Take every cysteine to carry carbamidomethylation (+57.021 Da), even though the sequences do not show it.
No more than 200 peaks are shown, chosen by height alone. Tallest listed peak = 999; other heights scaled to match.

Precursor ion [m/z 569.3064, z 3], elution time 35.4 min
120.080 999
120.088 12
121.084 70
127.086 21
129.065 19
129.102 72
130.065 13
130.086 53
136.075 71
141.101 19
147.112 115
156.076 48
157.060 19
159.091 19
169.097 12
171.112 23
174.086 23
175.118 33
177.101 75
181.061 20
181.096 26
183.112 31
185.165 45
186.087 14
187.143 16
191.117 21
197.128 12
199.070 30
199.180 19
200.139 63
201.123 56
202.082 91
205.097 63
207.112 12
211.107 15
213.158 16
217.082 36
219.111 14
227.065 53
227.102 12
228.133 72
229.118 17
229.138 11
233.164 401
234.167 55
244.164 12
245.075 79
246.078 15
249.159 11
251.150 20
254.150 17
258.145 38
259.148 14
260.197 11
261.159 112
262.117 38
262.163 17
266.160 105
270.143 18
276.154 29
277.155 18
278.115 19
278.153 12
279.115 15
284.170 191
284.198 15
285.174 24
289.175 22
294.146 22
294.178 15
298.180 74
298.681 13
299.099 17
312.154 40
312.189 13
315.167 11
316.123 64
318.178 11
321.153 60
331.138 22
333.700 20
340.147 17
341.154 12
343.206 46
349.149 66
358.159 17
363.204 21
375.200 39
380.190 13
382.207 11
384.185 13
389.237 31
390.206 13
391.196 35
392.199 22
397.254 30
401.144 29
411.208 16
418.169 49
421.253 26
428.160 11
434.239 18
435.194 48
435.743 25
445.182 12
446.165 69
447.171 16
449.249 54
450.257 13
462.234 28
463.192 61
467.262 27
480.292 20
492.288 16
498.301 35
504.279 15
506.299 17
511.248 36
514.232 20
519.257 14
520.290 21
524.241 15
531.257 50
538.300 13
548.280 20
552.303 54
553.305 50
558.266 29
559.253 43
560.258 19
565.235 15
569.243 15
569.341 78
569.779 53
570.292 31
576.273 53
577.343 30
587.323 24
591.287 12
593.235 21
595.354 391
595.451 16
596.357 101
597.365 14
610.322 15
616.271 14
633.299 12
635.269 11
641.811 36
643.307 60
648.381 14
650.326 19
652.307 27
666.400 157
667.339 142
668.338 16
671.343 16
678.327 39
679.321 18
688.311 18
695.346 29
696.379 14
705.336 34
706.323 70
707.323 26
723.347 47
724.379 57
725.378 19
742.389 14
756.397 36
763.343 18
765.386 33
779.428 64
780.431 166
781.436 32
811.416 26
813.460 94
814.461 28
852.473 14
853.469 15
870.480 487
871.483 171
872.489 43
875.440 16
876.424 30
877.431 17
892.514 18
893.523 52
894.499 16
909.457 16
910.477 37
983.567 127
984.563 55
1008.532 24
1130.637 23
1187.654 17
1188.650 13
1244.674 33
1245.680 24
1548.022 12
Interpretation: FLNSGGFIGFAPTIHK 0.99
Modifications: none
Monoisotopic mass: 1704.8988 Da
Error: -0.8 ppm
Cleavages seen: 14 of 15
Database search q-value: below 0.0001
Source protein: Procollagen-lysine,2-oxoglutarate 5-dioxygenase 3 (PLOD3, A0A8P0PBE3)
Protein positions: 165-180
Species: Canis lupus
Observed mass: 1704.897 Da
Fragment ions:
120.080,Imm-F
121.084,Imm-F isotope
129.102,y1-18
130.086,y1-17
141.101,internal AP-28
147.112,y1
169.097,internal AP
171.112,internal IG
174.086,internal NS-28
177.101,internal GF-28
191.117,internal FA-28
200.139,internal LN-28
202.082,internal NS
205.097,internal GF
219.111,internal FA
228.133,internal LN
229.138,internal LN isotope
233.164,a2
234.167,a2 isotope
251.150,internal IH
261.159,b2
262.117,internal GGF
262.163,b2 isotope
266.160,y2-18
270.143,internal APT
284.170,y2
285.174,y2 isotope
289.175,y5-18^2+
294.178,internal PTI-18
298.180,y5^2+
298.681,y5^2+ isotope
312.189,internal PTI
315.167,internal LNS
316.123,internal NSGG
318.178,internal GFI
333.700,y6^2+
349.149,internal SGGF
375.200,b3
397.254,y3
434.239,a4
435.743,y8^2+
449.249,internal PTIH
450.257,internal PTIH isotope
462.234,b4
480.292,y4-18
492.288,y9^2+
498.301,y4
519.257,b5
548.280,a6
558.266,b6-18
559.253,b6-17
560.258,b6-17 isotope
576.273,b6
577.343,y5-18
595.354,y5
596.357,y5 isotope
597.365,y5 2nd isotope
648.381,y6-18
695.346,a7
705.336,b7-18
706.323,b7-17
707.323,b7-17 isotope
723.347,b7
813.460,y7
814.461,y7 isotope
852.473,y8-18
853.469,y8-18 isotope
870.480,y8
871.483,y8 isotope
872.489,y8 2nd isotope
875.440,b9-18
876.424,b9-17
877.431,b9-17 isotope
983.567,y9
984.563,y9 isotope
1130.637,y10
1187.654,y11
1188.650,y11 isotope
1244.674,y12
1245.680,y12 isotope

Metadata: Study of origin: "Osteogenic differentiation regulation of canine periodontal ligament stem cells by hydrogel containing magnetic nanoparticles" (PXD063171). The biological material was derived from Canis lupus lupus. Sample conditions: material: periodontal ligament stem cells. Proteins were digested with trypsin. These spectra were measured on Q Exactive.